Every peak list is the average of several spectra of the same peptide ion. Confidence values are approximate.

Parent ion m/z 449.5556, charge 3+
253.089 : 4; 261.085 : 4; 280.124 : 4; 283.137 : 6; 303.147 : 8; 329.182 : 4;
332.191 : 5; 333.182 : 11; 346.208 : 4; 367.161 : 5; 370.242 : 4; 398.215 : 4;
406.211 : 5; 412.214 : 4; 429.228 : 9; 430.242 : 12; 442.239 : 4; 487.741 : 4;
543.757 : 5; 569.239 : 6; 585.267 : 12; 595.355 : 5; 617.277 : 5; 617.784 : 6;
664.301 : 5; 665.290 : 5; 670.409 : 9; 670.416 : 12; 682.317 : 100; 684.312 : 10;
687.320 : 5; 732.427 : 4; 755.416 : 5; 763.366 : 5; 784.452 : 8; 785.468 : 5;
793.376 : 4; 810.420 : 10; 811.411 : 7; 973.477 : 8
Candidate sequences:
- LMEYKPHDASR (0.99)
Molecular formula: C58H91N17O18S
Calculated monoisotopic mass: 1345.6449 Da
Intensity explained: 53%
Residues whose order the peaks leave open: M2-E3, H7-D8, A9-R11
Fragment matches:
253.089 : 4 (HD internal); 261.085 : 4 (ME internal); 280.124 : 4 (?); 283.137 : 6 (?); 303.147 : 8 (?); 329.182 : 4 (?);
332.191 : 5 (?); 333.182 : 11 (y3); 346.208 : 4 (?); 367.161 : 5 (?); 370.242 : 4 (?); 398.215 : 4 (?);
406.211 : 5 (?); 412.214 : 4 (?); 429.228 : 9 (?); 430.242 : 12 (?); 442.239 : 4 (?); 487.741 : 4 (?);
543.757 : 5 (?); 569.239 : 6 (?); 585.267 : 12 (y5); 595.355 : 5 (?); 617.277 : 5 (y10++); 617.784 : 6 (y10++ isotope);
664.301 : 5 (y6-H2O); 665.290 : 5 (y6-NH3); 670.409 : 9 (?); 670.416 : 12 (?); 682.317 : 100 (y6); 684.312 : 10 (?);
687.320 : 5 (?); 732.427 : 4 (?); 755.416 : 5 (?); 763.366 : 5 (?); 784.452 : 8 (?); 785.468 : 5 (?);
793.376 : 4 (y7-NH3); 810.420 : 10 (y7); 811.411 : 7 (y7 isotope); 973.477 : 8 (y8)

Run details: This sample is of Zea mays origin. The experiment used CID for fragmentation.